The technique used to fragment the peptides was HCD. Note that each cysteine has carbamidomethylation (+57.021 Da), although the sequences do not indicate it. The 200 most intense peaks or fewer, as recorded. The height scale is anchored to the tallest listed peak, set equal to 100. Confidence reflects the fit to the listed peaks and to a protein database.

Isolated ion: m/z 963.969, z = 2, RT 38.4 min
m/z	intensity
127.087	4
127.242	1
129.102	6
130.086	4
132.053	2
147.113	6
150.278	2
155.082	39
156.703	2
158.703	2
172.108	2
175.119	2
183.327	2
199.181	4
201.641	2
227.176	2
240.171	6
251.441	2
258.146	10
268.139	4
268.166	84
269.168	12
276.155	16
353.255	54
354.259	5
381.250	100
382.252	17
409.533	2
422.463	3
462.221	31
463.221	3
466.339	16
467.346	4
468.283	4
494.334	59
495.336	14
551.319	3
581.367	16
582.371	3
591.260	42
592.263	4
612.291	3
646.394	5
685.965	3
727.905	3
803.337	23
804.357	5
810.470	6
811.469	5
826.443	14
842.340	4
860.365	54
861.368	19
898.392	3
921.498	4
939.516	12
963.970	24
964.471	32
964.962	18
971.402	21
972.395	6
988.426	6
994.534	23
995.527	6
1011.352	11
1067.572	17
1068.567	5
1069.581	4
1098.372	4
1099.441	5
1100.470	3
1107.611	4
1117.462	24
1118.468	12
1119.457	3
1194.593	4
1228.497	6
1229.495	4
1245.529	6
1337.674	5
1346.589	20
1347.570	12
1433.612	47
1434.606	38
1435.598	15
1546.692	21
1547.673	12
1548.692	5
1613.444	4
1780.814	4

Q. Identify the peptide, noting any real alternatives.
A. PGLIISTQEQGPDEGEEK (very high, 99%)

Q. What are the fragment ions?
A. 381.250 (b4), 268.166 (b3), 494.334 (b5), 353.255 (a4), 860.365 (y8), 1433.612 (y13), 591.260 (y5), 155.082 (b2), 1434.606 (y13 iso1), 964.471 (prec^2 iso1), 462.221 (y4), 1117.462 (y10), 963.970 (prec^2), 803.337 (y7), 971.402 (y9-NH3), 1546.692 (y14), 1346.589 (y12), 861.368 (y8 iso1), 1067.572 (b10), 382.252 (b4 iso1), 466.339 (a5), 276.155 (y2), 581.367 (b6), 1435.598 (y13 iso2), 495.336 (b5 iso1), 1118.468 (y10 iso1), 939.516 (b9), 269.168 (b3 iso1), 258.146 (y2-H2O), 988.426 (y9), 240.171 (a3), 1228.497 (y11-NH3), 147.113 (y1), 129.102 (y1-H2O), 1245.529 (y11), 810.470 (b8), 811.469 (b8 iso1), 1068.567 (b10 iso1), 1099.441 (y10-H2O), 354.259 (a4 iso1), 127.087 (a2), 467.346 (a5 iso1), 592.263 (y5 iso1), 199.181 (internal-LI-CO), 842.340 (y8-H2O), 1780.814 (b17), 921.498 (b9-H2O), 1229.495 (y11-NH3 iso1), 130.086 (y1-NH3), 582.371 (b6 iso1), 463.221 (y4 iso1), 227.176 (internal-LI)

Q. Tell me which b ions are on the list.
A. b2, b3, b4, b5, b6, b8, b9, b10 and b17.

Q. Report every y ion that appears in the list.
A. y1, y2, y4, y5, y7, y8, y9, y10, y11, y12, y13 and y14.